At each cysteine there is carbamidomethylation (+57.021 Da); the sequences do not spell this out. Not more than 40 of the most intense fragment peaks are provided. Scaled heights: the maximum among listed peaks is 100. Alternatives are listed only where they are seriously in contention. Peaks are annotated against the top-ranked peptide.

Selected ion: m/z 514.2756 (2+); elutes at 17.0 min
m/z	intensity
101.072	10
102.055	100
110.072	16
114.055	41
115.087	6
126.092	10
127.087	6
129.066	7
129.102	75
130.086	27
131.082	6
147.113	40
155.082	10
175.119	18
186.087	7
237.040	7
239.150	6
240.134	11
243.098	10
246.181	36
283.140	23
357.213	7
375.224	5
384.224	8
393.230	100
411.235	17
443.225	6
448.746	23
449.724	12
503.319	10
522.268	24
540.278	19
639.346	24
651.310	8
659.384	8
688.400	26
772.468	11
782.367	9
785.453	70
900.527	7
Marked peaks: y1 +K at 147.113, y2 +V at 246.181, y3 +E at 375.224, y4 +K at 503.319, y6 +GQ at 688.400, y7 +P at 785.453, y7(2+) at 393.230, b1 +[+42.0106]-A at 114.055, b2 +E at 243.098, b7 at 782.367, y1-H2O at 129.102, y1-NH3 at 130.086, y3-H2O at 357.213, y7-H2O(2+) at 384.224, y8-H2O(2+) at 448.746, internal PG-CO at 127.087, internal PG at 155.082, internal GQ at 186.087, internal PGQ at 283.140, internal PGQK at 411.235, internal GQKE at 443.225, internal PGQKE at 540.278, internal PGQKEV at 639.346, Imm-Q at 101.072, Imm-E at 102.055
Candidate sequences: {"[+42.0106]-AEPGQKEVK": "99%"}
Molecular formula: C44H74N12O16
Monoisotopic mass: 1026.5346 Da
Precursor mass error: +2.0 ppm
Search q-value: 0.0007

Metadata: Species: Macrostomum lignano. Conditions of this sample: strain: DV1. Peptides were produced with trypsin as the protease. Setup: Q Exactive, HCD.